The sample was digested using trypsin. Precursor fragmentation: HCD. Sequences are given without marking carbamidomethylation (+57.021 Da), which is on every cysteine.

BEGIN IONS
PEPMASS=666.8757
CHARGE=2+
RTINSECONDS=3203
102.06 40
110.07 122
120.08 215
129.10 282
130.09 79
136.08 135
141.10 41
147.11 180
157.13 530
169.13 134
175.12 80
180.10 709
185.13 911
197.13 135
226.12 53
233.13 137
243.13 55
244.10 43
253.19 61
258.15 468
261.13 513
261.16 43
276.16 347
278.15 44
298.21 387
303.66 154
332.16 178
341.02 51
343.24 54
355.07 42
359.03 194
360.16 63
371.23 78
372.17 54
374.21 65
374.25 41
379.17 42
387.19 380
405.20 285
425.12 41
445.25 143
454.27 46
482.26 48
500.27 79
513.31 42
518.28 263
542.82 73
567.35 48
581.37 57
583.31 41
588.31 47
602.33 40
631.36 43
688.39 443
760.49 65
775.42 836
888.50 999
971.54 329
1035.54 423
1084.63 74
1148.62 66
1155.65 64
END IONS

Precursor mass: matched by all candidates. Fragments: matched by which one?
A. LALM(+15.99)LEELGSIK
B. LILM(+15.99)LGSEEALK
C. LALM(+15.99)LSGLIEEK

Candidate C: LALM(+15.99)LSGLIEEK. Matched b and y ions: 8 for A, 1 for B and 13 for C.

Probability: 0.99
Fragment ions:
y1 147.11
y2 276.16
y3 405.20
y4 518.28
y5 631.36
y6 688.39
y7 775.42
y8 888.50
y9 1035.54
y10 1148.62
b2 185.13
b3 298.21
b4 445.25
y1-H2O 129.10
y1-NH3 130.09
y2-H2O 258.15
y3-H2O 387.19
y4-H2O 500.27
y9-CH4SO 971.54
y10-CH4SO 1084.63
b6-CH4SO 581.37
a2 157.13
int. LM(+15.99)-CO 233.13
int. IE 243.13
int. LM(+15.99) 261.13
int. ALM(+15.99) 332.16
int. LSGL 371.23
int. IEE 372.17
int. LM(+15.99)L 374.21
imm E 102.06